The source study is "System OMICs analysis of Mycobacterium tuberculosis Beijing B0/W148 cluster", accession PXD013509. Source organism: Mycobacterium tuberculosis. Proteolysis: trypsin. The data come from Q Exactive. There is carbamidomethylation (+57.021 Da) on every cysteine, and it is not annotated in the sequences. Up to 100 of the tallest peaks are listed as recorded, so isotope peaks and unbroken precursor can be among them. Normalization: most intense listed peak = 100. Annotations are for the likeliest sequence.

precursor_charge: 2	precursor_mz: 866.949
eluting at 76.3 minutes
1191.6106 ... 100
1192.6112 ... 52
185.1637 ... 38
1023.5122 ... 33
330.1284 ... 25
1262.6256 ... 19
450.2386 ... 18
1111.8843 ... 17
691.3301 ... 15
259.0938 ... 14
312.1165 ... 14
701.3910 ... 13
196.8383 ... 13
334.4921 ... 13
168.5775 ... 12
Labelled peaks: y3 at 450.24, y8 at 1023.51, y10 at 1191.61, a2 at 185.16, internal EE at 259.09, internal EEA-18 at 312.12, internal EEA at 330.13, y10 13C at 1192.61
Top hit: LVEEAPAPFLTDFQR [possible]
Neutral mass: 1731.883 Da